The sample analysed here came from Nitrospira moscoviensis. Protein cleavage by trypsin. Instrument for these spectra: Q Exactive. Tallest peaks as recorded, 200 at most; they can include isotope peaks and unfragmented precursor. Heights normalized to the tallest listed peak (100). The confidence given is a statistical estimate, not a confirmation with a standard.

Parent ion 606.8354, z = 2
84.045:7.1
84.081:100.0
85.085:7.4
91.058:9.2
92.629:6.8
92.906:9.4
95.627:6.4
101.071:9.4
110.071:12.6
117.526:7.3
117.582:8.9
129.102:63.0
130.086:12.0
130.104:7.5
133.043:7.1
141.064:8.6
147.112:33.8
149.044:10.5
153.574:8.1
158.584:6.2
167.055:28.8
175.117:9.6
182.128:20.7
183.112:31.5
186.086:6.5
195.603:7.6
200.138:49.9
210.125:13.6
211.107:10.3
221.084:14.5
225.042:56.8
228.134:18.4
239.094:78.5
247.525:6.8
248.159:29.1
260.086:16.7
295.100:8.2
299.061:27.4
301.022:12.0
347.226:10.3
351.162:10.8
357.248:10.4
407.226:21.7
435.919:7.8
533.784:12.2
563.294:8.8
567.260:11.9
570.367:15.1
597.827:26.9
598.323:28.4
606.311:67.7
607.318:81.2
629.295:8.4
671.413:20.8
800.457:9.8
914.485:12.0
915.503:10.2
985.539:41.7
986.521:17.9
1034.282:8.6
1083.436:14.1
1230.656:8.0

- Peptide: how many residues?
  It contains 11 residues.

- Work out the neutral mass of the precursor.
  That works out to 1211.656 Da: (m/z − 1.00728) × 2.

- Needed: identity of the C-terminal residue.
  The residue is lysine (K).

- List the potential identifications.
  QVANETGRPLK
Reliability: confident
Competing matches: none in contention

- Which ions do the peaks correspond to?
  immonium E-H2O = 84.045, immonium K-NH3 = 84.081, immonium K-NH3 13C = 85.085, a1+ = 101.071, y1-H2O+ = 129.102, y1-NH3+ = 130.086, y1-H2O+ 13C = 130.104, y1+ = 147.112, a2+ = 200.138, b2-H2O+ = 210.125, b2-NH3+ = 211.107, b2+ = 228.134, y3+ = 357.248, b10++ = 533.784, y5+ = 570.367, precursor-H2O++ = 597.827, precursor-NH3++ = 598.323, y6+ = 671.413, y7+ = 800.457, y9+ = 985.539

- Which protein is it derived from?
  Putative nickel insertion protein (NITMOv2_0483, A0A0K2G7U4), residues 369 to 379.

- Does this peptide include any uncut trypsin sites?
  Missed sites: 0.